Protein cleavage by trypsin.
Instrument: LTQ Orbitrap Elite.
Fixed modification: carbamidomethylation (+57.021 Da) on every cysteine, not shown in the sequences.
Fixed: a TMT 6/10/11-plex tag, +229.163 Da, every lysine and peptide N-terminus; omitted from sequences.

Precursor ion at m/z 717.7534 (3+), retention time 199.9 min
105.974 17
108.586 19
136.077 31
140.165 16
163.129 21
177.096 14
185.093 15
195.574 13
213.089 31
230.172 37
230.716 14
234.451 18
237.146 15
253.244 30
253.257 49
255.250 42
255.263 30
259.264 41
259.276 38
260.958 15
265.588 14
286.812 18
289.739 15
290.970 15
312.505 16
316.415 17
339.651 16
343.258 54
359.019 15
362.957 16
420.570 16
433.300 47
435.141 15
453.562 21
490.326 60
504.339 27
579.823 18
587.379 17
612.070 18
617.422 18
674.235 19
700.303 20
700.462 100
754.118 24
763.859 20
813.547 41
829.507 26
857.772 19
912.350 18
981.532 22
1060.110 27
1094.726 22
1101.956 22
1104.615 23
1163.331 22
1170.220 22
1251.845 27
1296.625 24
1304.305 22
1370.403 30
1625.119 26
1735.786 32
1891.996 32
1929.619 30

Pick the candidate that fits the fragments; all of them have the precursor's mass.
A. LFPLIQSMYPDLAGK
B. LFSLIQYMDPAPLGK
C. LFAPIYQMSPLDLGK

A, which is LFPLIQSMYPDLAGK. b and y ions matched in the spectrum: 9 for A, 3 for B and 3 for C.

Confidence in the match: confident
Ions assigned: 433.300 -> y2, 504.339 -> y3, 617.422 -> y4, 829.507 -> y6, 343.258 -> b1, 490.326 -> b2, 587.379 -> b3, 700.462 -> b4, 813.547 -> b5, 136.077 -> imm Y, 230.172 -> whole tag